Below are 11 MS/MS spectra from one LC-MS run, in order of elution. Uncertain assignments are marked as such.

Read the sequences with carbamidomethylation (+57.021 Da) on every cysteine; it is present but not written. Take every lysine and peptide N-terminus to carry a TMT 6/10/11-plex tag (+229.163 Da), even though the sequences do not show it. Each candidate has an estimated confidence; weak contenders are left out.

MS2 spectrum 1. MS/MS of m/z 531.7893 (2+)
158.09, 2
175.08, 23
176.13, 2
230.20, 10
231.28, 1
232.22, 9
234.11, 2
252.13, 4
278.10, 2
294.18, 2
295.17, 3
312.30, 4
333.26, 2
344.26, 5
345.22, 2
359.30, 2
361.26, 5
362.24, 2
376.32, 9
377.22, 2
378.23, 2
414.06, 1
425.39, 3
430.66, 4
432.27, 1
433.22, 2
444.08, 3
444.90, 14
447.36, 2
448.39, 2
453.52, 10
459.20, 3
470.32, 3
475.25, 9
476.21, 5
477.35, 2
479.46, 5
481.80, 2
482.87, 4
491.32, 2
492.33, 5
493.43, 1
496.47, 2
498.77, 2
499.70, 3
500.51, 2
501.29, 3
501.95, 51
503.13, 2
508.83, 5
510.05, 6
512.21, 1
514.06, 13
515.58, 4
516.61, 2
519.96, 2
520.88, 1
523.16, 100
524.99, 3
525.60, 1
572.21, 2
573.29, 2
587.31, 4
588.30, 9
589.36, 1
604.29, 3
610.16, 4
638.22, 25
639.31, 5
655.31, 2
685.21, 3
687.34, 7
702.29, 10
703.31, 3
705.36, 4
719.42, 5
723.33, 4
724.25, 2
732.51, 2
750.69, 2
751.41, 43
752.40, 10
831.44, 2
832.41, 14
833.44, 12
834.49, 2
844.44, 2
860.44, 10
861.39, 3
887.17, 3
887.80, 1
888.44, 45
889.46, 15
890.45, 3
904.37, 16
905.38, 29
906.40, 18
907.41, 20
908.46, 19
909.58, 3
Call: no confident match

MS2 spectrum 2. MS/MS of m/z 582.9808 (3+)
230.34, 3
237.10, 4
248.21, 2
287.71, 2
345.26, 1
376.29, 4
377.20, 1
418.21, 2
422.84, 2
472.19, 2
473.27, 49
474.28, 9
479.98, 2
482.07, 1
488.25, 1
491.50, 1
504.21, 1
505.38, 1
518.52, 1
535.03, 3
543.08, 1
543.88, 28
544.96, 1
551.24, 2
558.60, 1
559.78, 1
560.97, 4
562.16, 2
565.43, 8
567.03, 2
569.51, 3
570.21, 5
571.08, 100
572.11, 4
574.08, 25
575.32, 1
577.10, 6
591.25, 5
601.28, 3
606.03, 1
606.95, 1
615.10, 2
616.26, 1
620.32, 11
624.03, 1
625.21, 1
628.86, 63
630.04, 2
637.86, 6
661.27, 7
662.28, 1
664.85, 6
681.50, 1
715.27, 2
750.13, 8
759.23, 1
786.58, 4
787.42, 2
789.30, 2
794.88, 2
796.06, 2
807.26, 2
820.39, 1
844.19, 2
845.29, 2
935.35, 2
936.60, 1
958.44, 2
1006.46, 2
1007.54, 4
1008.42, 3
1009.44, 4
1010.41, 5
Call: EELNENQSTPK
Match confidence: 0.99
Formula: C68[13C]8H125N17[15N]2O27
Source protein: Serine/threonine-protein kinase TAO1 (TAOK1, Q7L7X3)
Protein positions: 568-578
Organism: Homo sapiens
Labelled peaks:
m/z 628.86: b9-H2O++
m/z 473.27: y2
m/z 543.88: b7++
m/z 574.08: y8++ or y3
m/z 474.28: y2 isotope
m/z 661.27: y4
m/z 577.10: p-H2O+++
m/z 637.86: b9++
m/z 237.10: y2++
m/z 376.29: y1
m/z 601.28: b3
m/z 844.19: b5
m/z 789.30: y5
m/z 845.29: b5 isotope
m/z 377.20: y1 isotope
m/z 662.28: y4 isotope

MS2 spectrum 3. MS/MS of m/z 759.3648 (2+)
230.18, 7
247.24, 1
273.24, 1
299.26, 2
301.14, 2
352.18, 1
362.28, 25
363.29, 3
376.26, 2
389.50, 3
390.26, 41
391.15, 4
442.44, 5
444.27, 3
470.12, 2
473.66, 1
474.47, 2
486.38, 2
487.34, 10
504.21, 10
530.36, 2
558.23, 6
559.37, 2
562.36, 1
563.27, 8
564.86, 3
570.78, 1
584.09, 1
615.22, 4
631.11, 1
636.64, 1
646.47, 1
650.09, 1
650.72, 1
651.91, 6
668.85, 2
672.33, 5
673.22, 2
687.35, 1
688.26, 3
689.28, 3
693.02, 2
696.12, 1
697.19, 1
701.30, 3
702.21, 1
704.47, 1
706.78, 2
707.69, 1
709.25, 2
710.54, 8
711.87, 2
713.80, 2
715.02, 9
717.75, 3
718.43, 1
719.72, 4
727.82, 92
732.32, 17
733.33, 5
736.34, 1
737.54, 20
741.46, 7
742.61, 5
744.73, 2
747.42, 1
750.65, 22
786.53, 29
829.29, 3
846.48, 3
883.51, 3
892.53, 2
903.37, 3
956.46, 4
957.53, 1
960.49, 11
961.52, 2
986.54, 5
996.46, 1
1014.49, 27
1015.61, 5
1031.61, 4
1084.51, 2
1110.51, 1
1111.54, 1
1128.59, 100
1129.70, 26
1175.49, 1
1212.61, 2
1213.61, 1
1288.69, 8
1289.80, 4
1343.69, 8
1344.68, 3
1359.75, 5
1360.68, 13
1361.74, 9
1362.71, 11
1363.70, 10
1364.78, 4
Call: CPAGGNPMPTMR
Match confidence: 0.99
Formula: C59[13C]4H105N18[15N]O18S3
Source protein: Fibroblast growth factor receptor 2 (FGFR2, P21802)
Protein positions: 179-190
Organism: Homo sapiens
Labelled peaks:
m/z 1128.59: y11
m/z 390.26: b1
m/z 786.53: b6
m/z 1014.49: b8
m/z 1129.70: y11 isotope
m/z 362.28: a1
m/z 750.65: p-H2O++
m/z 732.32: y6
m/z 960.49: y9
m/z 487.34: b2
m/z 504.21: y4
m/z 1343.69: b11
m/z 558.23: b3
m/z 986.54: a8
m/z 672.33: b5
m/z 733.33: y6 isotope
m/z 1015.61: b8 isotope
m/z 615.22: b4
m/z 1031.61: y10
m/z 391.15: b1 isotope
m/z 846.48: y7
m/z 564.86: y11++
m/z 883.51: b7
m/z 1344.68: b11 isotope
m/z 486.38: y4-H2O
m/z 559.37: b3 isotope
m/z 673.22: b5 isotope
m/z 961.52: y9 isotope

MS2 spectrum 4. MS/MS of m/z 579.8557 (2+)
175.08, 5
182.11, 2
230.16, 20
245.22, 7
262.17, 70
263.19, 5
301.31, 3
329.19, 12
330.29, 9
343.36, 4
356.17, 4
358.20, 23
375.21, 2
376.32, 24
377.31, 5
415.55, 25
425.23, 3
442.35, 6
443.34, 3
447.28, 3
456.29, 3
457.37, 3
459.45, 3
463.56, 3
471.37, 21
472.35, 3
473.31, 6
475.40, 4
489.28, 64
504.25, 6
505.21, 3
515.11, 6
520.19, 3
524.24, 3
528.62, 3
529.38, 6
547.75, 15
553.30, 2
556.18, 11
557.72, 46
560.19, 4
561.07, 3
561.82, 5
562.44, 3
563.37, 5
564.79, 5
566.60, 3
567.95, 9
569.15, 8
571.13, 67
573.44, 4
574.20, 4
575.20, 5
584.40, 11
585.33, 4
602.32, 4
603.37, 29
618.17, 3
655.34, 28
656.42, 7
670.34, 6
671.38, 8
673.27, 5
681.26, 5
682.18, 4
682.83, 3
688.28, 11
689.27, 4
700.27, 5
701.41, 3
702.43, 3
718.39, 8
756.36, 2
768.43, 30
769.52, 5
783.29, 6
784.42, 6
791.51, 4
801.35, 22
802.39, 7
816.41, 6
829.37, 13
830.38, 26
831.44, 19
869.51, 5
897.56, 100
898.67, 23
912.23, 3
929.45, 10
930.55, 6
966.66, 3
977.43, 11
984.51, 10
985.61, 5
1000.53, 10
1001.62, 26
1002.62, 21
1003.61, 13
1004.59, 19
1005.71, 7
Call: QLLALESR
Match confidence: 0.90
Formula: C48[13C]4H92N13[15N]O15
Source protein: Serine/threonine-protein kinase TAO2 (TAOK2, Q9UL54)
Protein positions: 505-512
Organism: Homo sapiens
Labelled peaks:
m/z 897.56: b6
m/z 262.17: y2
m/z 571.13: p-H2O++
m/z 768.43: b5
m/z 655.34: b4
m/z 358.20: b1
m/z 898.67: b6 isotope
m/z 801.35: y7
m/z 471.37: b2
m/z 584.40: b3
m/z 688.28: y6
m/z 984.51: b7
m/z 671.38: y6-NH3
m/z 802.39: y7 isotope
m/z 656.42: b4 isotope
m/z 670.34: y6-H2O
m/z 504.25: y4
m/z 769.52: b5 isotope
m/z 985.61: b7 isotope
m/z 575.20: y5
m/z 175.08: y1
m/z 585.33: b3 isotope
m/z 689.27: y6 isotope
m/z 472.35: b2 isotope
m/z 966.66: b7-H2O

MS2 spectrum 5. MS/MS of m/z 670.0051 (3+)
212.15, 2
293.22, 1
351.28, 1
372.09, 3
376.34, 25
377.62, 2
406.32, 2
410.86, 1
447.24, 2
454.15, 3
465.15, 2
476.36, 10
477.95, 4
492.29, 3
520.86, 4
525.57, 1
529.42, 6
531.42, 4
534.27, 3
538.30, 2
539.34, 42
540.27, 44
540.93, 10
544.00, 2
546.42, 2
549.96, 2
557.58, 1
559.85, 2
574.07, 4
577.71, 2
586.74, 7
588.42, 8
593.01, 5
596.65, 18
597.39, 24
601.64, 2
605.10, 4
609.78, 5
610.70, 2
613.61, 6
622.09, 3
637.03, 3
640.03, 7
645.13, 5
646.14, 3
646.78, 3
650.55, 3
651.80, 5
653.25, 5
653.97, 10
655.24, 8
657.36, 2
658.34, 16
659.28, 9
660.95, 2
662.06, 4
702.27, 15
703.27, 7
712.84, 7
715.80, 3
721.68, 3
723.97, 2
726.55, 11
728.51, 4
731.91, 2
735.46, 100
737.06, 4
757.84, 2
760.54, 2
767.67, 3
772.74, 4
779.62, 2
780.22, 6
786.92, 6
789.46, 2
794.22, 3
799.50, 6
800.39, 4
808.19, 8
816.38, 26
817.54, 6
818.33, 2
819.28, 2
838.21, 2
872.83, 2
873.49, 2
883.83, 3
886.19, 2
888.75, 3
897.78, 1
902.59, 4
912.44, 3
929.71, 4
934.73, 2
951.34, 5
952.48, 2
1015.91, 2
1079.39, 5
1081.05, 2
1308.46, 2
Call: DFCQGNQLNYYK
Match confidence: 0.99
Formula: C84[13C]8H136N20[15N]2O26S
Source protein: Endoribonuclease Dicer (DICER1, Q9UPY3)
Protein positions: 1195-1206
Organism: Homo sapiens
Labelled peaks:
m/z 735.46: b10++
m/z 540.27: b7++
m/z 539.34: y2
m/z 816.38: y4
m/z 376.34: y1
m/z 596.65: b8++
m/z 702.27: y3
m/z 726.55: b10-H2O++
m/z 476.36: b6++
m/z 653.97: b9++
m/z 703.27: y3 isotope
m/z 817.54: y4 isotope
m/z 780.22: b4
m/z 529.42: y6++
m/z 1079.39: b7
m/z 951.34: b6
m/z 492.29: b2
m/z 819.28: b5-H2O
m/z 952.48: b6 isotope

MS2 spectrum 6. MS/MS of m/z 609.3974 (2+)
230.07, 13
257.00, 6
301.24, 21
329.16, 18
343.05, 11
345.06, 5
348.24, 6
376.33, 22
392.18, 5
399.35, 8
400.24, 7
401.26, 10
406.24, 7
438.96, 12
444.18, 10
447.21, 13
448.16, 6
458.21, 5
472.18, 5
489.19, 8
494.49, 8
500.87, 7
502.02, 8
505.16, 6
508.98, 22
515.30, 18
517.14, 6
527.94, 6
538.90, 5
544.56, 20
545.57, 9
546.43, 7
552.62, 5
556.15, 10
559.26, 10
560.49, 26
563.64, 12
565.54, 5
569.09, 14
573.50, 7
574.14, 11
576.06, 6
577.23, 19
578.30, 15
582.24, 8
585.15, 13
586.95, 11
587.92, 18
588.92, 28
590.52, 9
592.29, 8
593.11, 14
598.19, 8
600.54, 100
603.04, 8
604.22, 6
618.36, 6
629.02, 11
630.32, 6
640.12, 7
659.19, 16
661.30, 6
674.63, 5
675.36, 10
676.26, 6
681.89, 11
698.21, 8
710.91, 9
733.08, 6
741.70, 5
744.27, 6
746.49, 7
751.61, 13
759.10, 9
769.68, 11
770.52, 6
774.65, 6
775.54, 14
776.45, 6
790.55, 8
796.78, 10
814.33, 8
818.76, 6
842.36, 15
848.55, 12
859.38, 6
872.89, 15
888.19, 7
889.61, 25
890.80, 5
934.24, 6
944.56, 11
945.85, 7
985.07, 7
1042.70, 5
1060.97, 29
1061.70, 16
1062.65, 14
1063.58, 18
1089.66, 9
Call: unknown

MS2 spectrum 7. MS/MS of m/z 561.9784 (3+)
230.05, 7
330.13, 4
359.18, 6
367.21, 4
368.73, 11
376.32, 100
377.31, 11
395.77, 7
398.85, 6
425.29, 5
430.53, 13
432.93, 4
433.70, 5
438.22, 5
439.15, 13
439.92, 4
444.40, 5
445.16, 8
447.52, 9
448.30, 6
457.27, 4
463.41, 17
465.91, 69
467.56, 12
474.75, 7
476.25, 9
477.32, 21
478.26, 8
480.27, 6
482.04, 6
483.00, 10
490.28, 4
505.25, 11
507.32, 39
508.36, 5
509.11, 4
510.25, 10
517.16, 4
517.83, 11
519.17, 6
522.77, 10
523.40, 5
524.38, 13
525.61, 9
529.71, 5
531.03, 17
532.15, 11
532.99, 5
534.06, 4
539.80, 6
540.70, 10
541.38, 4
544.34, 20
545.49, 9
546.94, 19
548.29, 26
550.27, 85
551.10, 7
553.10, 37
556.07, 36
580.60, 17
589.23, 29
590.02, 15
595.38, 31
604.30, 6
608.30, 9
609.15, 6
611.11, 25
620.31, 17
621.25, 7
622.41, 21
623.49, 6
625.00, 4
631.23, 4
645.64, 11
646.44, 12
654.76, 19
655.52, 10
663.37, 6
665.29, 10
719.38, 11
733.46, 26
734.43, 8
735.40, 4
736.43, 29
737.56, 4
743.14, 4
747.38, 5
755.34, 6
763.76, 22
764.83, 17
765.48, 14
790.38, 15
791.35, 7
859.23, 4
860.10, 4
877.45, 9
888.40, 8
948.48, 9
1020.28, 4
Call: NLYIGSANDMK
Match confidence: 0.99
Formula: C68[13C]8H124N16[15N]2O22S
Source protein: FERM and PDZ domain-containing protein 4 (FRMPD4, Q14CM0)
Protein positions: 687-697
Organism: Homo sapiens
Labelled peaks:
m/z 376.32: y1
m/z 465.91: b7-H2O++
m/z 507.32: y2
m/z 556.07: p-H2O+++
m/z 589.23: b9++
m/z 736.43: y4
m/z 733.46: b4
m/z 622.41: y3
m/z 654.76: b10++
m/z 620.31: b3
m/z 790.38: y5-NH3 or b5
m/z 719.38: y4-NH3
m/z 377.31: y1 isotope
m/z 368.73: y4++
m/z 522.77: b8-H2O++
m/z 877.45: b6 or y6-NH3
m/z 476.25: y7++
m/z 948.48: b7
m/z 734.43: b4 isotope
m/z 474.75: b7++
m/z 621.25: b3 isotope
m/z 604.30: y3-H2O
m/z 623.49: y3 isotope
m/z 508.36: y2 isotope
m/z 457.27: b2
m/z 490.28: y2-NH3
m/z 737.56: y4 isotope

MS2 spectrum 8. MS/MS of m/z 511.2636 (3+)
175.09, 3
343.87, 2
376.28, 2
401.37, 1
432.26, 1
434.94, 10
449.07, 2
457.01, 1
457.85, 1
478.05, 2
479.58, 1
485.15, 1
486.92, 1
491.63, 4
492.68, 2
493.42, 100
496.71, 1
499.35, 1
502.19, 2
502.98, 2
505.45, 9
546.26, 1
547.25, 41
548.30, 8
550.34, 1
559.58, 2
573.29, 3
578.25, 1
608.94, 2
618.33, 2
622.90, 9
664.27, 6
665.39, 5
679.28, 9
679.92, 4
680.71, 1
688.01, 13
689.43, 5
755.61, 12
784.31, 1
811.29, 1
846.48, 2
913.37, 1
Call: no peptide assigned

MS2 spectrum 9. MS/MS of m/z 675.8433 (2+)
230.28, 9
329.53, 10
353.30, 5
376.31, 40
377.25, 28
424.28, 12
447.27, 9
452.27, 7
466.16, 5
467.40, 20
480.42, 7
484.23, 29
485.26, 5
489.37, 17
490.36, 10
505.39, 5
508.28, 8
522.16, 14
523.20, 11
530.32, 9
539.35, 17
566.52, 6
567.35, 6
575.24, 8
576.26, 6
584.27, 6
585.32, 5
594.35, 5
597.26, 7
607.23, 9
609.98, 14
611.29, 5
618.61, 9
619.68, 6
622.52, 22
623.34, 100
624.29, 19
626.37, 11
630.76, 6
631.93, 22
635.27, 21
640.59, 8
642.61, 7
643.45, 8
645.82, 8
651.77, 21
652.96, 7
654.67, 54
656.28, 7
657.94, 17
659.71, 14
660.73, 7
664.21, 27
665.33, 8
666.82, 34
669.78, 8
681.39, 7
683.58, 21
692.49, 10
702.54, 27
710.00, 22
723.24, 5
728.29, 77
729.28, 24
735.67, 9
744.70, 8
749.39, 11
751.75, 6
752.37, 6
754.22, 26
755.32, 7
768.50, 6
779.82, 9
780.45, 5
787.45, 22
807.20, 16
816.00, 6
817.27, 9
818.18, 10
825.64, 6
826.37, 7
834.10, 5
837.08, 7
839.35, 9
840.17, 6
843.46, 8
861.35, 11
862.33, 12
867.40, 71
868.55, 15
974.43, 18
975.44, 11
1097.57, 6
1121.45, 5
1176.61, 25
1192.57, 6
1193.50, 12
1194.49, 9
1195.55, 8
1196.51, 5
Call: FMDMLPPDR
Match confidence: 0.99
Formula: C57[13C]4H96N13[15N]O16S2
Source protein: Receptor-type tyrosine-protein phosphatase kappa (PTPRK, Q15262)
Protein positions: 1206-1214
Organism: Homo sapiens
Labelled peaks:
m/z 623.34: b3
m/z 728.29: y6
m/z 867.40: b5
m/z 666.82: p-H2O++
m/z 484.23: y4
m/z 377.25: b1
m/z 754.22: b4
m/z 1176.61: b8
m/z 729.28: y6 isotope
m/z 624.29: b3 isotope
m/z 974.43: y8
m/z 868.55: b5 isotope
m/z 975.44: y8 isotope
m/z 508.28: b2
m/z 843.46: y7
m/z 755.32: b4 isotope
m/z 826.37: y7-NH3
m/z 597.26: y5
m/z 466.16: y4-H2O
m/z 485.26: y4 isotope

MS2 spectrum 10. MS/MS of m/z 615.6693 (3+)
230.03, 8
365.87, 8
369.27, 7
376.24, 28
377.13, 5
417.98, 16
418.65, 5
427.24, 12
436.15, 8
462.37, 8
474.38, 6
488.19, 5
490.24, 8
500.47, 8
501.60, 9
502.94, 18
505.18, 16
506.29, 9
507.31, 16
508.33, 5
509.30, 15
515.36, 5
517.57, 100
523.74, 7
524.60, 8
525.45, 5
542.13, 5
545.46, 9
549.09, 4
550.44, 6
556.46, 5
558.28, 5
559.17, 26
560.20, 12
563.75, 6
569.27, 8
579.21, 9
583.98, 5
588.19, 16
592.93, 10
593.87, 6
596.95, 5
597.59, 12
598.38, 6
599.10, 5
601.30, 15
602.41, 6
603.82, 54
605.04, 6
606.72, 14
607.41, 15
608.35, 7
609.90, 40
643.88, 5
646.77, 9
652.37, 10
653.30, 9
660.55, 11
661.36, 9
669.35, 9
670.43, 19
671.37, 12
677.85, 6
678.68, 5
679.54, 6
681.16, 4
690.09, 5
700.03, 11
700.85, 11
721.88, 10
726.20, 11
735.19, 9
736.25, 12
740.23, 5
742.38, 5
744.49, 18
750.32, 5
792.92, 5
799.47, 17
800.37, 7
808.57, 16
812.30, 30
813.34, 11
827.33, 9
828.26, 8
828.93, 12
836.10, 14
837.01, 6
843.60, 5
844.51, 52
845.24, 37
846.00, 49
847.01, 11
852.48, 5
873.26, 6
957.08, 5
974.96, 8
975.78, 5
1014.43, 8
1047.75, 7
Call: no confident match

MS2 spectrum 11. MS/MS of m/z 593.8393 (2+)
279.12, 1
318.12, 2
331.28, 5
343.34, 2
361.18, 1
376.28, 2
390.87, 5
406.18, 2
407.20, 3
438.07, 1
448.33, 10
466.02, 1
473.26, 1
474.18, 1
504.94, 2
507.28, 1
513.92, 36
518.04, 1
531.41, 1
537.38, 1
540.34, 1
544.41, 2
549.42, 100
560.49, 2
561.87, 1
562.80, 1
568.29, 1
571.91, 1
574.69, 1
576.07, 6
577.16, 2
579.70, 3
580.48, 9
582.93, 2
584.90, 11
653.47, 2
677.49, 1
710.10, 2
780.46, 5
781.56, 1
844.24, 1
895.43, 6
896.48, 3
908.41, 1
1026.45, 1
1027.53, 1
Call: unidentified

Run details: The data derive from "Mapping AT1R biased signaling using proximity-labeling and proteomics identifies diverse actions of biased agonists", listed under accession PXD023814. Species sampled: Homo sapiens. Recorded for this sample: material: cells (streptavidin-enriched proximity-labeled proteins); genotype: doxycycline-inducible AT1R-APEX overexpression; extract: biotin-streptavidin enrichment; method: TMT multiplexed labeling, Orbitrap. Proteins were cut into peptides with trypsin. Tandem mass spectra were obtained by CID. Fragment m/z values are accurate only to about 0.5.